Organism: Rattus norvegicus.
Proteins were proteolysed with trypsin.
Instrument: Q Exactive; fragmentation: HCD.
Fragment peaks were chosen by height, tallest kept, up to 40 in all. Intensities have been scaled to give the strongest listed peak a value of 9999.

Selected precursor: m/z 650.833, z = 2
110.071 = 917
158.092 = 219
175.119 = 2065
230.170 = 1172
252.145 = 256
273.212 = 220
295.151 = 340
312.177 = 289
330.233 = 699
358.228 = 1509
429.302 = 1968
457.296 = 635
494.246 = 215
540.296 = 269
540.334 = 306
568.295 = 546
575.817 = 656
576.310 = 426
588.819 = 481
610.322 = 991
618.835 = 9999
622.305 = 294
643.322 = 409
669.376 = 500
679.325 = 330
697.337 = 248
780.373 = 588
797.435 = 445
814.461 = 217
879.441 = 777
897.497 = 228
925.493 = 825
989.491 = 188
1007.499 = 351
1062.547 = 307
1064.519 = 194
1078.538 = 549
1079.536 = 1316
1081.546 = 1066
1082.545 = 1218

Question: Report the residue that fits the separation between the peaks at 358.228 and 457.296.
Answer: That is a gap of 99.068, so it matches valine (V) (residue mass 99.068).

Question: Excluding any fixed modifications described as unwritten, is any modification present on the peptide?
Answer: Yes, modified as follows: a TMT 6/10/11-plex tag on the N-terminus and oxidation on M3.

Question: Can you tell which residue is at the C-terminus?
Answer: Residue: arginine (R).

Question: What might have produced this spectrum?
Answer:
  [+229.1629]-QVM[+15.9949]EQQHR (confident, 99%)

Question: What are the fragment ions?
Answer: [(110.071, "imm H"), (158.092, "y1-17"), (175.119, "y1"), (230.170, "whole tag"), (295.151, "y2-17"), (312.177, "y2"), (330.233, "a1"), (358.228, "b1"), (429.302, "a2"), (457.296, "b2"), (540.334, "b3-64"), (568.295, "y4"), (618.835, "prec-64(2+)"), (669.376, "b4-64"), (679.325, "y5-18"), (697.337, "y5"), (780.373, "y6-64"), (797.435, "b5-64"), (879.441, "y7-64"), (925.493, "b6-64"), (989.491, "b6"), (1062.547, "b7-64")]

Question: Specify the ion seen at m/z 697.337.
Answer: m/z 697.337, ion y5, the last 5 residues (EQQHR), charge 1+.

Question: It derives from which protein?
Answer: Ena/VASP-like protein (Evl, O08719), residues 146 to 153 (other genes whose proteins hold it: 1).

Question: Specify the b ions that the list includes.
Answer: b1, b2 and b6.

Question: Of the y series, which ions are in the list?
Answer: y1, y2, y4 and y5.